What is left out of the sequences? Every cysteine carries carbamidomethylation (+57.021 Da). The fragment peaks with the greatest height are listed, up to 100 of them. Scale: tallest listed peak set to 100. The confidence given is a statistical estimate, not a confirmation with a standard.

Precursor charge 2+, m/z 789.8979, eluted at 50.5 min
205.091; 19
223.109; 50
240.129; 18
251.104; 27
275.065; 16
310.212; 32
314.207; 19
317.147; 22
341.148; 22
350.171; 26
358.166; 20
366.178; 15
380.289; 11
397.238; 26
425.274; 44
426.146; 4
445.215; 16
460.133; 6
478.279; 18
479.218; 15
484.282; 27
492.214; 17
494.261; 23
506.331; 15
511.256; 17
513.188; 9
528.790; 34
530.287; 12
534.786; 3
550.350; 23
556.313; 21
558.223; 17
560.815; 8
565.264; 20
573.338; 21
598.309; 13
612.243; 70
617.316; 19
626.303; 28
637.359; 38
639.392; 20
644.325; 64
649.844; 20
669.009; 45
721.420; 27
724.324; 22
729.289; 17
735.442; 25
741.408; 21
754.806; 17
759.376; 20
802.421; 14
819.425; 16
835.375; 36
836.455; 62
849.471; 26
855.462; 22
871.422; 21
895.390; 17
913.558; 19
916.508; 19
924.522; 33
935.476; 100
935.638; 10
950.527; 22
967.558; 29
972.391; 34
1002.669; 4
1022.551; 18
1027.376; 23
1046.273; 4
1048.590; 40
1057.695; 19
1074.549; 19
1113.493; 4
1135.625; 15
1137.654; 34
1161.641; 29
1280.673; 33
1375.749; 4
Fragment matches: 426.146 (y3); 513.188 (y4); 612.243 (y5); 935.476 (y8); 644.325 (b6); 967.558 (b9); 626.303 (b6-H2O); 836.455 (b8-H2O); 950.527 (b9-NH3); 1048.590 (b10-H2O); 1135.625 (b11-H2O); 350.171 (int VSY); 425.274 (int TPII); 479.218 (int VSYE)
What it could be:
1. SLDLNTPIIVSYED, probable
Modifications: none; Calculated mass: 1577.7825 Da; Precursor mass error: -0.8 ppm; Share of listed intensity explained: 28%; Protein match: Uncharacterized protein (Fjoh_2066, A5FI72); Residues: 149-162; Protein's organism: Flavobacterium johnsoniae; Neutral mass: 1577.781 Da; Stretches of unproven order: S1-T6, P7-I9, Y12-D14

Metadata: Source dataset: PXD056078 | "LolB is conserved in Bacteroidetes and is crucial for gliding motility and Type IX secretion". Species: Flavobacterium johnsoniae. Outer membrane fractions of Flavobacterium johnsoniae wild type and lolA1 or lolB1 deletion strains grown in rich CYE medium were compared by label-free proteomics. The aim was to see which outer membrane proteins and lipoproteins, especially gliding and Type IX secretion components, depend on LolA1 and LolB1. The proteins were cleaved with trypsin. Spectra from timsTOF Pro.